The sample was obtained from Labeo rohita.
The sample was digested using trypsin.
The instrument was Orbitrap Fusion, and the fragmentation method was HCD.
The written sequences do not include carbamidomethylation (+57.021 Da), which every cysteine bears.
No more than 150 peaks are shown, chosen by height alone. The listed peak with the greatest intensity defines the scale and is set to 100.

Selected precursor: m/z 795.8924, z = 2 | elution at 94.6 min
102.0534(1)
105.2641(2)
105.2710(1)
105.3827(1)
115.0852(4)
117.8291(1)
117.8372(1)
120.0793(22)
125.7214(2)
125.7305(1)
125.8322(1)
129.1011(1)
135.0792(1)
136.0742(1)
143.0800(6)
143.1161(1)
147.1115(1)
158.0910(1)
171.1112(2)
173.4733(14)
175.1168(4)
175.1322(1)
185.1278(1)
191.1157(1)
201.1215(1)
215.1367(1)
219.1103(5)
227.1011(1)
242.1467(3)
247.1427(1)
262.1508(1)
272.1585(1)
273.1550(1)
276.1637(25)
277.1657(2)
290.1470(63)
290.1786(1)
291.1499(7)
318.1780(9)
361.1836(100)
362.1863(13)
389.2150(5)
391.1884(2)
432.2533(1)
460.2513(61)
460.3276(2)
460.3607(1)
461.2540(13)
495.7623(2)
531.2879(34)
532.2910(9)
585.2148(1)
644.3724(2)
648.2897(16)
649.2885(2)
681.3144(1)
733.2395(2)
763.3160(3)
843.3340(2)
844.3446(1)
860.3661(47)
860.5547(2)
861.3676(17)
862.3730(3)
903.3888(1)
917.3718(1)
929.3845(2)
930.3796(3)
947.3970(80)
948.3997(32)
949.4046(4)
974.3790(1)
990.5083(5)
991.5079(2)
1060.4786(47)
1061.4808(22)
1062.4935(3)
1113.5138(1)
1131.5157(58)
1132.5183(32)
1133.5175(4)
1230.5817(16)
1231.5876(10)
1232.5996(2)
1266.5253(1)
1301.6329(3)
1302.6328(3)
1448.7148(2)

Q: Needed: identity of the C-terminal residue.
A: Arginine, symbol R.

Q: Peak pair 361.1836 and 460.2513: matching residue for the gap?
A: The separation is 99.0677, consistent with valine (V) at residue mass 99.0684.

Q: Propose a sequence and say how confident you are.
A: (+43.01)-VFAVAISPDQEDTR
Estimated confidence: probable

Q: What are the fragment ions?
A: 102.0534 imm. E, 115.0852 a1, 120.0793 imm. F, 143.0800 b1, 143.1161 internal AV-CO, 158.0910 y1-NH3, 171.1112 internal AV, 175.1168 y1, 185.1278 internal AI, 191.1157 internal FA-CO, 201.1215 internal IS, 219.1103 internal FA, 242.1467 internal AVA, 262.1508 a2, 272.1585 internal AIS, 276.1637 y2, 277.1657 y2 M+1, 290.1470 b2, 291.1499 b2 M+1, 318.1780 internal FAV, 361.1836 b3, 362.1863 b3 M+1, 389.2150 internal FAVA, 391.1884 y3, 432.2533 a4, 460.2513 b4, 461.2540 b4 M+1, 531.2879 b5, 532.2910 b5 M+1, 644.3724 b6, 648.2897 y5, 649.2885 y5 M+1, 763.3160 y6, 843.3340 y7-NH3, 844.3446 y7-NH3 M+1, 860.3661 y7, 861.3676 y7 M+1, 862.3730 y7 M+2, 929.3845 y8-H2O, 930.3796 y8-NH3, 947.3970 y8, 948.3997 y8 M+1, 949.4046 y8 M+2, 1060.4786 y9, 1061.4808 y9 M+1, 1062.4935 y9 M+2, 1113.5138 y10-H2O, 1131.5157 y10, 1132.5183 y10 M+1, 1133.5175 y10 M+2, 1230.5817 y11, 1231.5876 y11 M+1, 1232.5996 y11 M+2